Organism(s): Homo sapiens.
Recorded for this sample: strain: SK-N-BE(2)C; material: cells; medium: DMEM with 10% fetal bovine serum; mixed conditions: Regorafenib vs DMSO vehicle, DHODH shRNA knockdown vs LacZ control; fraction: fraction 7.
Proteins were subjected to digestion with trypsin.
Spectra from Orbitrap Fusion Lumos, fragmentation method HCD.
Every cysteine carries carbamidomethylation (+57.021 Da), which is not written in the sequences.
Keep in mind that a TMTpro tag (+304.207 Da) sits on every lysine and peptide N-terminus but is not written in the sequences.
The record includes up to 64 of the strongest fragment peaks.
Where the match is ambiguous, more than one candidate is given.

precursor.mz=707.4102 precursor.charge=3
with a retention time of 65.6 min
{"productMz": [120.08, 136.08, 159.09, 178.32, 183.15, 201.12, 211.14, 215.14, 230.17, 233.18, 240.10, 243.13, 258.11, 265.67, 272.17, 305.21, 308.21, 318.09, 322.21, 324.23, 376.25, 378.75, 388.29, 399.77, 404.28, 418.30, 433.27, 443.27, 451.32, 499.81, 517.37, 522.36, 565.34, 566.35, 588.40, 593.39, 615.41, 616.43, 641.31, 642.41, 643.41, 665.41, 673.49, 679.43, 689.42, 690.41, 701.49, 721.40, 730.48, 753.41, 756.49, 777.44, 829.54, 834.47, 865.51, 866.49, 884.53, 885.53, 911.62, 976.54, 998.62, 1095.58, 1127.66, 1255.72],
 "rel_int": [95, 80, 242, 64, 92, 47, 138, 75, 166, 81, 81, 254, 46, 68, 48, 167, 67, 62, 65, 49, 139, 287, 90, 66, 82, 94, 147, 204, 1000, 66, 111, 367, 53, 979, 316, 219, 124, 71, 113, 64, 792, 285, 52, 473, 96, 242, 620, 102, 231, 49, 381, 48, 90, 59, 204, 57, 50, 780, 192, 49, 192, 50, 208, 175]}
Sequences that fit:
  AGPILELEQWIDK - 99%
PTMs: only the fixed ones | Elemental formula: C86[13C]14H160N18[15N]4O27 | Calculated mass: 2119.2174 Da | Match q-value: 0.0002 | Protein: Corrinoid adenosyltransferase MMAB (MMAB, Q96EY8) | Residues: 147-159
Assigned peaks: 159.09 is Imm-W | 183.15 is int. PI-CO | 211.14 is int. PI | 215.14 is int. LE-CO | 240.10 is int. EQ-H2O | 243.13 is int. LE | 258.11 is int. EQ | 305.21 is tag ion | 324.23 is int. PIL | 376.25 is b1 | 433.27 is b2 | 451.32 is y1 | 566.35 is y2 | 615.41 is a4 | 643.41 is b4 | 679.43 is y3 | 756.49 is b5 | 865.51 is y4 | 885.53 is b6 | 976.54 is y5-NH3 | 998.62 is b7 | 1127.66 is b8 | 1255.72 is b9